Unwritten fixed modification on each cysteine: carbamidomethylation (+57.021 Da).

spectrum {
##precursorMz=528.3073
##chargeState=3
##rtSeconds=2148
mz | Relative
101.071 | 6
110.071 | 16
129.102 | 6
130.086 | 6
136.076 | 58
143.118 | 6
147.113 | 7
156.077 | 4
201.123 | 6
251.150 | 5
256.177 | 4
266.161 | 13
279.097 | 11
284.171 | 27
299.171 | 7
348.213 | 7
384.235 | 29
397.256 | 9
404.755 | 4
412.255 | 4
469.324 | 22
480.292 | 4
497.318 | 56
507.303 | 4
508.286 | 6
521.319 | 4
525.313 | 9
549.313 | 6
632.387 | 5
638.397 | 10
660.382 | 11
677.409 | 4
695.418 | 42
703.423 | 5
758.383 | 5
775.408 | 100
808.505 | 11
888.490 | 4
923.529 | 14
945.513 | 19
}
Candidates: {"RVQLYDLGLQIHK": "99%"}
Calculated mass: 1581.8991 Da
Matched intensity: 94%
Cleavages seen: 11 of 12
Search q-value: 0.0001
Protein: Lipopolysaccharide-binding protein (LBP, P18428)
Location: 455-467
Protein's organism: Homo sapiens
Observed mass: 1581.900 Da
Assignments:
147.11  y1
284.17  y2
397.26  y3
525.31  y4
638.40  y5
695.42  y6
348.21  y6++
808.51  y7
404.76  y7++
923.53  y8
256.18  b2
384.24  b3
497.32  b4
660.38  b5
775.41  b6
888.49  b7
945.51  b8
129.10  y1-H2O
130.09  y1-NH3
266.16  y2-H2O
507.30  y4-H2O
508.29  y4-NH3
480.29  b4-NH3
758.38  b6-NH3
469.32  a4
632.39  a5
251.15  int IH
279.10  int YD
299.17  int GLQ
412.26  int LGLQ
101.07  imm. Q
110.07  imm. H
136.08  imm. Y

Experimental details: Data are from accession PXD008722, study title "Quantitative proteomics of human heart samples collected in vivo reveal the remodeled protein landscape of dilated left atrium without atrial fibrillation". This sample is of Homo sapiens origin. Experimental condition: material: right atrium biopsy; clinical group: mitral valve regurgitation; fraction: 5. The peptides come from proteins digested with trypsin. Recorded with HCD fragmentation (instrument: Q Exactive).